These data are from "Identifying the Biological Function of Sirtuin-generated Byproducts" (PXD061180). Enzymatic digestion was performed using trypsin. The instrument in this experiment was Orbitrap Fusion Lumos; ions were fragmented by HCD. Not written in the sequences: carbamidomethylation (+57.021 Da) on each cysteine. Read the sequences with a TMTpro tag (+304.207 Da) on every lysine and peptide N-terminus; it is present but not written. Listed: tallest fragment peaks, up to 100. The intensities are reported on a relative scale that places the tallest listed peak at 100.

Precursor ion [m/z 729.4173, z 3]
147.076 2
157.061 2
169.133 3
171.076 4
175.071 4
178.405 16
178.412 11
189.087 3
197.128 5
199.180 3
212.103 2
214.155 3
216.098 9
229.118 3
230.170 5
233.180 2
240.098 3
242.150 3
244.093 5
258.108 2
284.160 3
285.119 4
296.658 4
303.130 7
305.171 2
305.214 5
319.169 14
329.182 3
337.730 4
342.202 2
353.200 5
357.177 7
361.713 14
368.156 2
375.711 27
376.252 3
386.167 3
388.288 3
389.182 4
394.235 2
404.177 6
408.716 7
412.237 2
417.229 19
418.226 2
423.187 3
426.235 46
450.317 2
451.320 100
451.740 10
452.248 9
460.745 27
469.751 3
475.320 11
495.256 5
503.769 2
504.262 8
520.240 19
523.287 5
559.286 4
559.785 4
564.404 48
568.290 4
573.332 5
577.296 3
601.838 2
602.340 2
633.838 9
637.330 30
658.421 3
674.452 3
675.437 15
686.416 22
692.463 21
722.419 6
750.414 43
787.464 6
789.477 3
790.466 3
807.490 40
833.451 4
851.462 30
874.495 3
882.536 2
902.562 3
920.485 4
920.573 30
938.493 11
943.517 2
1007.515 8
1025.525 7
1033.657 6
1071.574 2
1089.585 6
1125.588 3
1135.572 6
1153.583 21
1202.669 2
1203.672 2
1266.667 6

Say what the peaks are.
  451.320 y(1) +K
  564.404 y(2) +L
  692.463 y(3) +Q
  807.490 y(4) +D
  920.573 y(5) +L
  1033.657 y(6) +I
  452.248 b(1) +M(ox)
  523.287 b(2) +A
  637.330 b(3) +N
  750.414 b(4) +I
  851.462 b(5) +T
  938.493 b(6) +S
  1025.525 b(7) +S
  1153.583 b(8) +Q
  1266.667 b(9) +I
  674.452 y(3)-H2O
  675.437 y(3)-NH3
  789.477 y(4)-H2O
  790.466 y(4)-NH3
  902.562 y(5)-H2O
  573.332 b(3)-CH4SO
  686.416 b(4)-CH4SO
  787.464 b(5)-CH4SO
  833.451 b(5)-H2O
  874.495 b(6)-CH4SO
  920.485 b(6)-H2O
  1007.515 b(7)-H2O
  1089.585 b(8)-CH4SO
  1135.572 b(8)-H2O
  1202.669 b(9)-CH4SO
  722.419 a(4)
  1125.588 a(8)
  147.076 int(SS-CO)
  157.061 int(SS-H2O)
  171.076 int(TS-H2O)
  175.071 int(SS)
  189.087 int(TS)
  214.155 int(QI-CO)
  216.098 int(SQ)
  229.118 int(LD)
  242.150 int(QI)
  244.093 int(DQ)
  285.119 int(SSQ-H2O)
  303.130 int(SSQ)
  329.182 int(NIT)
  342.202 int(ILD)
  357.177 int(LDQ)
  404.177 int(TSSQ)
  305.214 whole tag
  1203.672 b(9)-CH4SO M+1

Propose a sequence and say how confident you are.
M(ox)ANITSSQILDQLK
Posterior probability: 99%

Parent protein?
Ubiquitin-associated protein 2 (UBAP2, Q5T6F2), residues 368 to 381.